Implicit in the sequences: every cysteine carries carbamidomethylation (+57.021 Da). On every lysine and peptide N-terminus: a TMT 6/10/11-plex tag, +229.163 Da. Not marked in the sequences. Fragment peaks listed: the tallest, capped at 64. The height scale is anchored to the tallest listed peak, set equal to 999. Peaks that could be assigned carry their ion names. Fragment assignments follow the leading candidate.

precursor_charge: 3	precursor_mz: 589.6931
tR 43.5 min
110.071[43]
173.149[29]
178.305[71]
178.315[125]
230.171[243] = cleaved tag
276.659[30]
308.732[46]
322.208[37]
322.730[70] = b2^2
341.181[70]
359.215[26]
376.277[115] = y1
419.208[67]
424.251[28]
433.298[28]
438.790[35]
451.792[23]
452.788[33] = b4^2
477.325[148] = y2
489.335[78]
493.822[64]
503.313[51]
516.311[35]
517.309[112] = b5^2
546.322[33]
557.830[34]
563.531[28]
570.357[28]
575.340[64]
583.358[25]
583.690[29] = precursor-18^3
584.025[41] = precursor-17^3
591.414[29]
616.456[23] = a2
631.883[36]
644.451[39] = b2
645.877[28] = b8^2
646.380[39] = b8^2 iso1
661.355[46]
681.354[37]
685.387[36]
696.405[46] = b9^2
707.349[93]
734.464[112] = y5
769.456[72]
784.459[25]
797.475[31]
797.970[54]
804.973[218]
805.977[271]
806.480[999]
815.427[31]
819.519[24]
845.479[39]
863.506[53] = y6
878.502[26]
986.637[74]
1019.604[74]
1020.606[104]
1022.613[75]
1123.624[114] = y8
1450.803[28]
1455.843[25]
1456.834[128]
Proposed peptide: GKPYEGSITK (99%)
PTMs: only the fixed ones; Molecular formula: C72[13C]12H138N15[15N]3O22; Calculated monoisotopic mass: 1766.0547 Da; Mass error: +1.6 ppm; Share of listed intensity explained: 25%; Measured neutral mass: 1766.057 Da; Order taken from the database: G1-K2, P3-Y4, G6-I8

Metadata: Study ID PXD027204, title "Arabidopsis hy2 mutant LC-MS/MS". The sample derives from Arabidopsis thaliana. Sample details: strain: Col-4; material: seedlings; genotype: wild type; medium: half-strength Murashige and Skoog, 1% sucrose, agar; fraction: 5. Digestion was done with trypsin. Fragment spectra were generated by HCD and measured on Orbitrap Fusion Lumos.